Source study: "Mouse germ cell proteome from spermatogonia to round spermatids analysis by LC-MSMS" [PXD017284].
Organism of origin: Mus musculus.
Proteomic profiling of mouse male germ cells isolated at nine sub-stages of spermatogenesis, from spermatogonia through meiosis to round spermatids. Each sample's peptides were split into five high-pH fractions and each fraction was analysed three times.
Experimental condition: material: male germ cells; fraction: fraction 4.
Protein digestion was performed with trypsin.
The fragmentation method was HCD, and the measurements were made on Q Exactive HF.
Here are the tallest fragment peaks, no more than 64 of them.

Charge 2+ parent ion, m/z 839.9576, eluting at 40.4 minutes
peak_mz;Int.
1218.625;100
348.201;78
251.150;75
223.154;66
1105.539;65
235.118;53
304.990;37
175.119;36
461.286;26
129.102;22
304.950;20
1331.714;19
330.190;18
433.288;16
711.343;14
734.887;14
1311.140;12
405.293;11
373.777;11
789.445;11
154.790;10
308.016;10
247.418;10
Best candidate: LPHIIGGSDLVGHHAR
Probability correct: 0.90
Could also be: none close
Modifications: none
Monoisotopic mass: 1677.9063 Da
Precursor error: -3.4 ppm
Intensity explained: 79%
Cleavages seen: 6 of 15
Protein match: Nibrin (Nbn, Q9R207)
Organism: Mus musculus
Ion assignments: y1 (175.119) | y7 (789.445) | y11 (1105.539) | y12 (1218.625) | y13 (1331.714) | y14++ (734.887) | b3 (348.201) | b4 (461.286) | b3-H2O (330.190) | a4 (433.288) | int HI-CO (223.154) | int PH (235.118) | int HI (251.150)